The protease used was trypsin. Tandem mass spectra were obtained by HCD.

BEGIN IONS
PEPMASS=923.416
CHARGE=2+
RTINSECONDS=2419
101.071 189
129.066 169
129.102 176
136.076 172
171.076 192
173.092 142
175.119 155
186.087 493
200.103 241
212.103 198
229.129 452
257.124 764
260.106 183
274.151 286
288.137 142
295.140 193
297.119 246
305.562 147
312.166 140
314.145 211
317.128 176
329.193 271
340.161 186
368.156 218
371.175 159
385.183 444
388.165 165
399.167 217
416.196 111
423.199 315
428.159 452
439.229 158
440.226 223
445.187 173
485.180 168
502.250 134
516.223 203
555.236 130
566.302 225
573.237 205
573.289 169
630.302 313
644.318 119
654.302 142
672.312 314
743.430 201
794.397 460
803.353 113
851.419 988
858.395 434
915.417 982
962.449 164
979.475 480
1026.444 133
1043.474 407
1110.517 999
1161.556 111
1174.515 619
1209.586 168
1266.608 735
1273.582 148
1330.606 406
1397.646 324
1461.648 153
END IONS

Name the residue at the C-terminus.
Arginine, written R.

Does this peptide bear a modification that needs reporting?
Yes. What should be reported: oxidation on M16.

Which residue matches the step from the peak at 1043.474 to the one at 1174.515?
The gap equals 131.041 and corresponds to methionine (M), which has a residue mass of 131.040.

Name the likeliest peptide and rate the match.
AGGAQMGVMQGPMGPM(ox)GPR 0.95

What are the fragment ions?
101.071 is a2, 129.066 is b2, 175.119 is y1, 186.087 is b3, 200.103 is int AQ, 229.129 is a4, 257.124 is b4, 260.106 is int QM, 288.137 is int MGV, 312.166 is y3-NH3, 314.145 is int GGAQ, 317.128 is int QMG, 329.193 is y3, 368.156 is b5-NH3, 385.183 is b5, 388.165 is int GAQM, 399.167 is int PM(ox)GP, 416.196 is int QMGV, 516.223 is b6, 555.236 is b7-H2O, 566.302 is y6-CH4SO, 630.302 is y6, 644.318 is a8, 654.302 is b8-H2O, 672.312 is b8, 794.397 is y8-CH4SO, 803.353 is b9, 851.419 is y9-CH4SO, 858.395 is y8, 915.417 is y9, 979.475 is y10-CH4SO, 1026.444 is y10-NH3, 1043.474 is y10, 1110.517 is y11-CH4SO, 1174.515 is y11, 1209.586 is y12-CH4SO, 1266.608 is y13-CH4SO, 1273.582 is y12, 1330.606 is y13, 1397.646 is y14-CH4SO, 1461.648 is y14

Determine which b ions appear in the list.
b2, b3, b4, b5, b6, b8 and b9.

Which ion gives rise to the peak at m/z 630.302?
That peak, m/z 630.302, is y6: the last 6 residues (GPMGPR), charge 1+.